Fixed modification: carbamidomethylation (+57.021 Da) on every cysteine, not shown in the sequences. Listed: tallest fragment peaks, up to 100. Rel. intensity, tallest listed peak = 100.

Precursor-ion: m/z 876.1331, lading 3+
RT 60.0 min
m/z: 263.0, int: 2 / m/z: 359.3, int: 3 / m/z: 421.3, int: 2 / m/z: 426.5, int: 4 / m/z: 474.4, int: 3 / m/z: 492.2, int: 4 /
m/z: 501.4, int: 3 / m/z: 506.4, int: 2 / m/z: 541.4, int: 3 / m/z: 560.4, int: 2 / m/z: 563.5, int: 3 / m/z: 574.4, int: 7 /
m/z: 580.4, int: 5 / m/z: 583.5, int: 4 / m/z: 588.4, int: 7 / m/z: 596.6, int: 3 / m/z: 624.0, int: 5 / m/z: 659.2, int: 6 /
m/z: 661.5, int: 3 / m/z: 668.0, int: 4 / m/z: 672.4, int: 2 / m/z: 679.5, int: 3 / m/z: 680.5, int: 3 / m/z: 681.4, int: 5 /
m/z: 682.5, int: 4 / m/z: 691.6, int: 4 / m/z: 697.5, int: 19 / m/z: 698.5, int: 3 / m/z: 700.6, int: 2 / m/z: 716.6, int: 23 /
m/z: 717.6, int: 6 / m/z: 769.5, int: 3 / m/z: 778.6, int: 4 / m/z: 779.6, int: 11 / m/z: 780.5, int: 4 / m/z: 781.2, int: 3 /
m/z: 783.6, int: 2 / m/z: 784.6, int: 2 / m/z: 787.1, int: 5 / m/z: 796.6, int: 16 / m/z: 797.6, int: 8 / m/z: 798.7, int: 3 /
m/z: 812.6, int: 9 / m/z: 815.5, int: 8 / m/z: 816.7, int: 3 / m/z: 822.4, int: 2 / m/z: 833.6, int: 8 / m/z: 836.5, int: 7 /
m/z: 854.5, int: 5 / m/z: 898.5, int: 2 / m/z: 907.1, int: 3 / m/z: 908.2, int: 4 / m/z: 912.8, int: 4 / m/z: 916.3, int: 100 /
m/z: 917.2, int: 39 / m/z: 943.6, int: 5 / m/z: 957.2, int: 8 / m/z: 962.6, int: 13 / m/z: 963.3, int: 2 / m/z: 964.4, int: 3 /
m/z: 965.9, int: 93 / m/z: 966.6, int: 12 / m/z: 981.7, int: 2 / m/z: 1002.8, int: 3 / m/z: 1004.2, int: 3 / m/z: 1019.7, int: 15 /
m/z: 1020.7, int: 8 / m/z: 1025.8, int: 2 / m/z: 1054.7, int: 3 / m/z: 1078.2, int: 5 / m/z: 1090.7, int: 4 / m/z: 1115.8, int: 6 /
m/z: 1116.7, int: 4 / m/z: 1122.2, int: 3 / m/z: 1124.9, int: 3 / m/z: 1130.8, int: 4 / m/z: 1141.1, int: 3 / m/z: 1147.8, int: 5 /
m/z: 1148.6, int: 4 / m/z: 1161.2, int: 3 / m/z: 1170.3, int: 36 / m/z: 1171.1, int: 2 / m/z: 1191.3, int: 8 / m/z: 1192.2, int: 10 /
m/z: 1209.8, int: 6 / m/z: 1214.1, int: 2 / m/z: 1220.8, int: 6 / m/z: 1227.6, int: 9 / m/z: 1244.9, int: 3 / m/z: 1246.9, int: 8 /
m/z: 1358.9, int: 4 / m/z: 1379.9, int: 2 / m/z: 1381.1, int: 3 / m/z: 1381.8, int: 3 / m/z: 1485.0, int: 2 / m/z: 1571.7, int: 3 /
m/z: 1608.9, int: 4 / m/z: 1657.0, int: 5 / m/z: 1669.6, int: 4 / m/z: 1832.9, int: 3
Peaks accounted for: 474.4 is y4, 588.4 is y5 +N, 716.6 is y6 +Q, 962.6 is y8 +FV, 1019.7 is y9 +G, 1147.8 is y10 +Q, 574.4 is y10++, 1246.9 is y11 +V, 916.3 is y17++, 965.9 is y18++ +V, 697.5 is b7, 796.6 is b8 +V, 1191.3 is b23++, 679.5 is b7-H2O, 778.6 is b8-H2O, 779.6 is b8-NH3, 717.6 is y6 isotope, 780.5 is b8-NH3 isotope, 797.6 is b8 isotope, 1020.7 is y9 isotope, 1148.6 is y10 isotope
Call: NSSPVLVVPTESGLVQGFVQNDLAR
Assignment confidence: 0.99
Close rivals: none found
PTMs: none
Calculated mass: 2625.3762 Da
Explained intensity: 49%
Cleavages seen: 10 of 24
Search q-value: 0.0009
Species: Acanthamoeba castellanii
Measured neutral mass: 2625.377 Da
Order taken from the database: N1-V7, P9-L14, F18-V19, D22-L23, A24-R25

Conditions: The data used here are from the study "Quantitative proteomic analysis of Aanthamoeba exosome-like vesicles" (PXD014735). Organism of origin: Acanthamoeba castellanii. Protein cleavage by trypsin. Tandem mass spectra were obtained on LTQ Orbitrap by means of CID fragmentation. MS2 resolution: low (0.5 m/z tolerance).